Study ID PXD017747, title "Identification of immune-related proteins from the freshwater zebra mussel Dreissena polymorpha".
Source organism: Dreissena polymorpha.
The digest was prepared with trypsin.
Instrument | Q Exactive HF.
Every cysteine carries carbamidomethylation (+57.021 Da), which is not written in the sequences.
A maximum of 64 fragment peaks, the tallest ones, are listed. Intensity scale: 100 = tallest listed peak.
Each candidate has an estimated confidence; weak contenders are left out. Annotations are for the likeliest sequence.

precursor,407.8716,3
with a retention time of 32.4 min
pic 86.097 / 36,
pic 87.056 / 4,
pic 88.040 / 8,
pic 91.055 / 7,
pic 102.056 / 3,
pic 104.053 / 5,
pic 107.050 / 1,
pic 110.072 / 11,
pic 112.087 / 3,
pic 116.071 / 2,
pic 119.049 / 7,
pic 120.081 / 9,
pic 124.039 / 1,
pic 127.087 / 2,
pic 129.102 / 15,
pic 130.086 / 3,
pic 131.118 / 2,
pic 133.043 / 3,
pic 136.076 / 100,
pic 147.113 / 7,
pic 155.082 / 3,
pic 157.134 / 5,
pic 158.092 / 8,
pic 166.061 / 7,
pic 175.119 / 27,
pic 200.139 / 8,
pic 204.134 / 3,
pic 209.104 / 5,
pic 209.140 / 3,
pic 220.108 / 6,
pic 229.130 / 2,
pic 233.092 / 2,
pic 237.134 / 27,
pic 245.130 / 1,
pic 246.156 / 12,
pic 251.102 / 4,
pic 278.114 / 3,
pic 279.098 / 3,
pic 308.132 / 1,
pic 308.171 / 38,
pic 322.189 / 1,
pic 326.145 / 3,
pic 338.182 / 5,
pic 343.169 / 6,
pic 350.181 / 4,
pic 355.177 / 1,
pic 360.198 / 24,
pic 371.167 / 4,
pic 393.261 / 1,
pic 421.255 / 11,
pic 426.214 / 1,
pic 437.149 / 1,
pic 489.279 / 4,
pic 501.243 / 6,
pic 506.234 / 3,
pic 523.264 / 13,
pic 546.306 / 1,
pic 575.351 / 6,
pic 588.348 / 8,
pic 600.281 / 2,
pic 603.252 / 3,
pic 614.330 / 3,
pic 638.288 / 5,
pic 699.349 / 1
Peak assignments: y1 175.119 | y2 246.156 | y3 360.198 | y4 523.264 | y5 638.288 | b2 237.134 | b3 308.171 | b4 421.255 | b6 699.349 | y1-NH3 158.092 | y2-NH3 229.130 | y3-NH3 343.169 | y4-NH3 506.234 | a2 209.140 | a4 393.261 | internal-HA 209.104 | internal-YD-CO 251.102 | internal-YN 278.114 | internal-YD 279.098 | internal-HAL 322.189 | immonium L/I 86.097 | immonium N 87.056 | immonium D 88.040 | immonium H 110.072 | immonium R-NH3 112.087 | immonium Y 136.076
Sequence: VHALYDYNAR
ID confidence: high
PTMs: none
Molecular formula: C55H80N16O16
Calculated mass: 1220.5938 Da
Intensity explained: 70%
Bond coverage: 8 of 9
Observed mass: 1220.593 Da
Residues the ladder does not order: V1-H2